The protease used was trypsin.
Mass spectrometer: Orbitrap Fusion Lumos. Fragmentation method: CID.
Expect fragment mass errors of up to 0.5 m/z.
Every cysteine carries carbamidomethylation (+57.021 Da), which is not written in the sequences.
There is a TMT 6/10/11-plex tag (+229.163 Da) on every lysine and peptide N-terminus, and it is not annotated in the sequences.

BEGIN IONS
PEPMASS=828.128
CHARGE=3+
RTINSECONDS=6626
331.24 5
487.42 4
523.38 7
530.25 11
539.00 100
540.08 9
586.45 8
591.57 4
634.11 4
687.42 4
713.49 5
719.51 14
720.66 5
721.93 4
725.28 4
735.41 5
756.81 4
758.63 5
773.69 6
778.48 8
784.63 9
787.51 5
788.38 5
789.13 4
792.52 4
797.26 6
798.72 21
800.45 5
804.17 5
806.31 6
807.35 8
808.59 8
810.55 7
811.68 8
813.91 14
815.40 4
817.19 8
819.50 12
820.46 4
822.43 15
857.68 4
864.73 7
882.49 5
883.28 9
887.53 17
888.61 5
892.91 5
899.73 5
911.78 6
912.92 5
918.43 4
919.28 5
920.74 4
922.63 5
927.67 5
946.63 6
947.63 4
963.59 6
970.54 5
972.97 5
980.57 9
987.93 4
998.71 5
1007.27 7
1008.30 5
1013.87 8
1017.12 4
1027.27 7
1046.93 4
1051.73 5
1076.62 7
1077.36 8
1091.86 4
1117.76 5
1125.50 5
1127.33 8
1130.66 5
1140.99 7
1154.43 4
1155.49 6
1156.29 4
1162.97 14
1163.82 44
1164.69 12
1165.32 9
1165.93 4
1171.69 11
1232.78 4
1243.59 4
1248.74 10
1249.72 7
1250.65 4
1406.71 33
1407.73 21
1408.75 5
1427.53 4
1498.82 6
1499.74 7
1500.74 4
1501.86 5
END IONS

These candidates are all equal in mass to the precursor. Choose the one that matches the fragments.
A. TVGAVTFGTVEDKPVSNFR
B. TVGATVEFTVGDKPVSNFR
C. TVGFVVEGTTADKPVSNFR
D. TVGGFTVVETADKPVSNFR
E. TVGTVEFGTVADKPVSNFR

Choice B, TVGATVEFTVGDKPVSNFR. Tally of matched b and y ions: 15 for A, 18 for B, 13 for C, 13 for D and 15 for E.

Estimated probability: 0.99
Annotation: 331.24 [b1]; 487.42 [b3]; 523.38 [y4]; 539.00 [y7(2+)]; 719.51 [y6]; 720.66 [y6 iso1]; 758.63 [b6]; 798.72 [y12(2+)]; 822.43 [prec-18(3+)]; 887.53 [b7]; 888.61 [b7 iso1]; 980.57 [b15(2+)]; 998.71 [y16(2+)]; 1027.27 [y17(2+)]; 1248.74 [y9]; 1249.72 [y9 iso1]; 1406.71 [b12]; 1407.73 [b12 iso1]